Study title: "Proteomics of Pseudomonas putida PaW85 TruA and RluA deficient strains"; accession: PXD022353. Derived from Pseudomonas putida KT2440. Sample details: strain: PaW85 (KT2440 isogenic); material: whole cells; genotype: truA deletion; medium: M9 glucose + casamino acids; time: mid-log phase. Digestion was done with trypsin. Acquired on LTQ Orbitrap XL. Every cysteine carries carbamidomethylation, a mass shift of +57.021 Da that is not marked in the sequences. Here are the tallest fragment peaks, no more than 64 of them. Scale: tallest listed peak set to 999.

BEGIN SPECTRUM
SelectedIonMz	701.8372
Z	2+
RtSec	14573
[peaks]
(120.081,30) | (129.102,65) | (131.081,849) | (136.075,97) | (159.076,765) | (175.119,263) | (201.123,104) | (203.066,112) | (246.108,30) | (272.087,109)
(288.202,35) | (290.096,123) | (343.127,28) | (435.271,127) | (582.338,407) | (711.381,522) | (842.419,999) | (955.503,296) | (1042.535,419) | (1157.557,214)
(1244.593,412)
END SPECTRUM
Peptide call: SASDSLMEFFLR (99%)
Monoisotopic mass: 1401.6599 Da
Precursor mass error: -0.0 ppm
Intensity explained: 97%
Cleavages seen: 10 of 11
Protein match: Uncharacterized protein (PP_1959, Q88LH3)
Precursor neutral mass: 1401.660 Da
Order not fixed by the main ion series: S1-A2
Identified fragments: 120.08 -> imm F; 131.08 -> a2; 159.08 -> b2; 175.12 -> y1; 201.12 -> int(SL); 203.07 -> int(SD); 246.11 -> b3; 272.09 -> int(SDS-H2O); 288.20 -> y2; 290.10 -> int(SDS); 343.13 -> b4-H2O; 435.27 -> y3; 582.34 -> y4; 711.38 -> y5; 842.42 -> y6; 955.50 -> y7; 1042.54 -> y8; 1157.56 -> y9; 1244.59 -> y10